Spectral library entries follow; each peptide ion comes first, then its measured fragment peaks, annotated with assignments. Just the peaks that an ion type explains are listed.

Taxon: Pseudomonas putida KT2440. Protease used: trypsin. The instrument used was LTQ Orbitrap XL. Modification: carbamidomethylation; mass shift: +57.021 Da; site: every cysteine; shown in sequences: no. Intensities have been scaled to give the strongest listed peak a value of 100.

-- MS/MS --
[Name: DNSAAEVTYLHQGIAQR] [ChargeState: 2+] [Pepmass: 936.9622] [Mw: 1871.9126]
175.119,5 y1
230.076,10 b2
299.098,18 b3-H2O
317.110,5 b3
370.134,20 b4-H2O
374.214,19 y3
388.146,5 b4
459.184,10 b5
544.316,30 y5
571.200,5 b6-NH3
588.225,16 b6
672.375,30 y6
809.435,79 y7
922.520,46 y8
928.449,19 precursor-NH3 2+
1085.586,40 y9
1186.630,100 y10
1285.701,50 y11
1414.738,31 y12
1485.781,21 y13
Reliability: high, 99%

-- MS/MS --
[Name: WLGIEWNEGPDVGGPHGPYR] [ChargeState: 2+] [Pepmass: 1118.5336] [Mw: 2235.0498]
272.174,19 a2
357.192,49 b3
492.254,43 y4
840.407,70 y8
939.477,62 y9
968.948,45 y18 2+
1110.014,58 precursor-NH3 2+
1151.543,33 y11
1208.578,100 y12
1337.607,34 y13
1451.659,44 y14
1637.746,54 y15
1766.788,34 y16
Reliability: high, 99%